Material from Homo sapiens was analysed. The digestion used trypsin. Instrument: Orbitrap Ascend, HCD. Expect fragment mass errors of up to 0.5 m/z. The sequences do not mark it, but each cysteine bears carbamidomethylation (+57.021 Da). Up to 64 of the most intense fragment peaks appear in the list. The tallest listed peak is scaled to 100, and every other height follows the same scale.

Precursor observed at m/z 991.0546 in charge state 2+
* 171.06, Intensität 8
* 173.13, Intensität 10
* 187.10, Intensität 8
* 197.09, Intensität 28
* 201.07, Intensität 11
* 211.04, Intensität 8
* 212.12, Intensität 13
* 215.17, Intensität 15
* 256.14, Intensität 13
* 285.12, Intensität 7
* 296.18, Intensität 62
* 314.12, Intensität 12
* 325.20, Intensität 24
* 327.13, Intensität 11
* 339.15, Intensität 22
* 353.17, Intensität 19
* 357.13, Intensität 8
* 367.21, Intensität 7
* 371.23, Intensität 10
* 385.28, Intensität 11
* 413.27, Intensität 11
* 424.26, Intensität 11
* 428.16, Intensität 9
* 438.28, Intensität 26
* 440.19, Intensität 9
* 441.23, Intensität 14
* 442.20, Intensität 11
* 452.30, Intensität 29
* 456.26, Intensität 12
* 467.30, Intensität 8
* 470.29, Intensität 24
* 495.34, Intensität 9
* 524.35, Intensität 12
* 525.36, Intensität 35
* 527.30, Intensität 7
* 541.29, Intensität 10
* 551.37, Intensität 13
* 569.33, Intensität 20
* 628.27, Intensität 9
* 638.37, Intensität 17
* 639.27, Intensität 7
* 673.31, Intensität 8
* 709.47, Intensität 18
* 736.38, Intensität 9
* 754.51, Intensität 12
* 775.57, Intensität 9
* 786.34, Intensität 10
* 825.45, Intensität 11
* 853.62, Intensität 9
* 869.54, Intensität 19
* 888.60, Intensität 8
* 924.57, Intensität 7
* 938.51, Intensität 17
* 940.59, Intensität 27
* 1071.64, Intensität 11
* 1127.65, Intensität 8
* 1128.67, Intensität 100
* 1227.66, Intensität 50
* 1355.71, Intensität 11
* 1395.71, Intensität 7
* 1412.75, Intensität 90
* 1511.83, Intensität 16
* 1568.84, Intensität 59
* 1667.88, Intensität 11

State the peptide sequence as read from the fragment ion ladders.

Precursor (2+) at m/z 991.0546: neutral mass 1980.095 Da.

y series (read from the C-terminus; start 19.018, water plus a proton):
y 212.12: +193.10 = unidentified residues
y 325.20: +113.08 = L/I
y 438.28: +113.08 = L/I
y 525.36: +87.08 = S
y 638.37: +113.01 = L/I
y 709.47: +71.10 = A
y 869.54: +160.07 = C(+57.02)
y 940.59: +71.05 = A
y 1071.64: +131.05 = M
y 1128.67: +57.03 = G
y 1227.66: +98.99 = V
y 1355.71: +128.05 = K/Q
y 1412.75: +57.04 = G
y 1511.83: +99.08 = V
y 1568.84: +57.01 = G
y 1667.88: +99.04 = V
Remainder from the last y ion to MH+: 313.22 = unidentified residues

Reading from the N-terminal end, the b series starts at a proton (1.007):
b2 215.17: +214.16 = possibly D + V, or L/I + T
b3 314.12: +98.95 = V
b4 413.27: +99.15 = V
b5 470.29: +57.02 = G
b6 569.33: +99.04 = V
b8 754.51: +185.18 = possibly A + N, or G + K/Q
b9 853.62: +99.11 = V

Together the steps give [gap 214.16]VVGVG(K/Q)VGMACALSLL[gap 193.10], with each open stretch written as its mass. Leu and Ile weigh the same, so both are written L.

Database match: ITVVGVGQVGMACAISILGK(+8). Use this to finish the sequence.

214.16 = IT (calculated 214.132)
193.10 = GK(+8) (calculated 193.131)
The whole peptide comes to 1980.099 Da, against 1980.095 measured.

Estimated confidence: confident, 99%
Assigned peaks: y2 = 212.12, y3 = 325.20, y4 = 438.28, y5 = 525.36, y6 = 638.37, y7 = 709.47, y8 = 869.54, y9 = 940.59, y10 = 1071.64, y11 = 1128.67, y12 = 1227.66, y13 = 1355.71, y14 = 1412.75, y15 = 1511.83, y16 = 1568.84, y17 = 1667.88, b2 = 215.17, b3 = 314.12, b4 = 413.27, b5 = 470.29, b6 = 569.33, b8 = 754.51, b9 = 853.62, y10-H2O^2 = 527.30, y14-NH3 = 1395.71, b2-H2O = 197.09, b3-H2O = 296.18, b5-H2O = 452.30, b6-H2O = 551.37, b8-H2O = 736.38, a2 = 187.10, a4 = 385.28, a6 = 541.29, a9 or y17-H2O^2 = 825.45, y6 M+1 = 639.27